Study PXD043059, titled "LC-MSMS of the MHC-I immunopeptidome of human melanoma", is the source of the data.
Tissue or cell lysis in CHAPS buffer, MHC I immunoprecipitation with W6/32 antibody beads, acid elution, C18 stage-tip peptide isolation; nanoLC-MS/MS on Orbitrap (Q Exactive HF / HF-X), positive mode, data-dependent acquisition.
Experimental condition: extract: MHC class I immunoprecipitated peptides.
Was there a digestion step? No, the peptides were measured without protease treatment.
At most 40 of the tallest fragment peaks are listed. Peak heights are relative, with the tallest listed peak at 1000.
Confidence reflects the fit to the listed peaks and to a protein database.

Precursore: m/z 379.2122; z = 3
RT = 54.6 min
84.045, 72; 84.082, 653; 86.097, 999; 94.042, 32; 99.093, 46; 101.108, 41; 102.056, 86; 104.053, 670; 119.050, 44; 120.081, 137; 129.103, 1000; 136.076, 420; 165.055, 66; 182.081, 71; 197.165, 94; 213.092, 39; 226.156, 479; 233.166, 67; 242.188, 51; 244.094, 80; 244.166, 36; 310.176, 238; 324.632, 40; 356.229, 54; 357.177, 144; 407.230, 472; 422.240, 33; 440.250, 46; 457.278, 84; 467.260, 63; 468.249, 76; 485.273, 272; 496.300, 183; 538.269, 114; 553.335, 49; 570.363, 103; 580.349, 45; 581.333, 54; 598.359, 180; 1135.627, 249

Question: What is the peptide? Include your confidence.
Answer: KINELMPKY (almost certain, 99%)

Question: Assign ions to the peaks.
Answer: imm(L/I) = 86.097 | imm(M) = 104.053 | imm(K-NH3) = 84.082 | internal PK = 226.156 | y3 = 407.230 | imm(Y) = 136.076 | b4 = 485.273 | prec = 1135.627 | y2 = 310.176 | b5 = 598.359 | internal INE = 357.177 | y4 = 538.269 | a5 = 570.363 | imm(E) = 102.056 | a4 = 457.278 | internal NE = 244.094 | b4-NH3 = 468.249 | imm(E-H2O) = 84.045 | y1 = 182.081 | b4-H2O = 467.260 | b5-NH3 = 581.333 | b3 = 356.229 | b2 = 242.188 | b5-H2O = 580.349 | a1 = 101.108

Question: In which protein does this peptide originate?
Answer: Mesencephalic astrocyte-derived neurotrophic factor (MANF, P55145), residues 163 to 171.